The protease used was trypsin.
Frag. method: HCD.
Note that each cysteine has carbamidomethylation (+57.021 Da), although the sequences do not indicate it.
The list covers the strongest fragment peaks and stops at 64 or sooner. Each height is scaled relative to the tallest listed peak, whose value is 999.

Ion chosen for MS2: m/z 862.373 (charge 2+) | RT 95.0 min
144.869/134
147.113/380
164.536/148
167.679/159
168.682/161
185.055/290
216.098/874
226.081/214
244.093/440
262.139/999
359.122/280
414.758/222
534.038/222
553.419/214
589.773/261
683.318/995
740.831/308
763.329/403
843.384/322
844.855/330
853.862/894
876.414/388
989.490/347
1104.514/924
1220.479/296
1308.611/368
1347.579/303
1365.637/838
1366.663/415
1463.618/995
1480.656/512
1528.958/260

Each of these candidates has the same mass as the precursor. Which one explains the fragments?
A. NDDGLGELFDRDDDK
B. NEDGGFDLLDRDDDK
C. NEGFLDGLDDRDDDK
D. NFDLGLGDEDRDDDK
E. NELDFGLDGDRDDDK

Answer: B

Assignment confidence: 0.99
Peak assignments: 147.11 (y1), 216.10 (a2), 226.08 (b2-H2O), 244.09 (b2), 262.14 (y2), 359.12 (b3), 683.32 (y12++), 740.83 (y13++), 763.33 (y6), 853.86 (p-NH3++), 876.41 (y7), 989.49 (y8), 1104.51 (y9), 1308.61 (y11), 1347.58 (b12), 1365.64 (y12), 1463.62 (y13-NH3), 1480.66 (y13)